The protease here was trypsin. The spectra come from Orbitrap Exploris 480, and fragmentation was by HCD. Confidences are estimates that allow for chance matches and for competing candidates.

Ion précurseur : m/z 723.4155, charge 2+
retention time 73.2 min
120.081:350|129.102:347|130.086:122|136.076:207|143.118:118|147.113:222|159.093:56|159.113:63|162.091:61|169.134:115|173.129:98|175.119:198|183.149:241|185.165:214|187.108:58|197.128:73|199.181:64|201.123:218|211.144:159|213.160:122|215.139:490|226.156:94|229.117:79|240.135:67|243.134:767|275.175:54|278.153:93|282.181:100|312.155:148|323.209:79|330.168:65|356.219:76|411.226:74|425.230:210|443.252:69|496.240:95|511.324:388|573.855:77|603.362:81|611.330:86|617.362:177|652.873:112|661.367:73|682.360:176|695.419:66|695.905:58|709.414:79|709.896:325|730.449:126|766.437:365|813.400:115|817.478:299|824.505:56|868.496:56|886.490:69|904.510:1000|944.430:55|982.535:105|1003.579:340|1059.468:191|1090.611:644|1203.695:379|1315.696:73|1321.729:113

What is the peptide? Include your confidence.
LELSVSSLSEIIR (secure)

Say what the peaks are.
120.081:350 [n/a]|129.102:347 [n/a]|130.086:122 [n/a]|136.076:207 [n/a]|143.118:118 [n/a]|147.113:222 [n/a]|159.093:56 [n/a]|159.113:63 [SV-CO internal]|162.091:61 [n/a]|169.134:115 [n/a]|173.129:98 [LS-CO internal]|175.119:198 [y1]|183.149:241 [n/a]|185.165:214 [n/a]|187.108:58 [SV internal]|197.128:73 [n/a]|199.181:64 [n/a]|201.123:218 [LS internal]|211.144:159 [n/a]|213.160:122 [n/a]|215.139:490 [a2]|226.156:94 [n/a]|229.117:79 [n/a]|240.135:67 [n/a]|243.134:767 [b2]|275.175:54 [n/a]|278.153:93 [n/a]|282.181:100 [n/a]|312.155:148 [ELS-H2O internal]|323.209:79 [n/a]|330.168:65 [ELS internal]|356.219:76 [b3]|411.226:74 [n/a]|425.230:210 [n/a]|443.252:69 [b4]|496.240:95 [n/a]|511.324:388 [n/a]|573.855:77 [n/a]|603.362:81 [n/a]|611.330:86 [n/a]|617.362:177 [y5]|652.873:112 [n/a]|661.367:73 [n/a]|682.360:176 [n/a]|695.419:66 [n/a]|695.905:58 [n/a]|709.414:79 [n/a]|709.896:325 [n/a]|730.449:126 [y6]|766.437:365 [n/a]|813.400:115 [n/a]|817.478:299 [y7]|824.505:56 [n/a]|868.496:56 [n/a]|886.490:69 [n/a]|904.510:1000 [y8]|944.430:55 [n/a]|982.535:105 [n/a]|1003.579:340 [y9]|1059.468:191 [n/a]|1090.611:644 [y10]|1203.695:379 [y11]|1315.696:73 [n/a]|1321.729:113 [n/a]

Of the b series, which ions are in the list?
b2, b3 and b4.

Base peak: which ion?
The peak at m/z 904.510 belongs to y8, i.e. the last 8 residues (SSLSEIIR), charge 1+.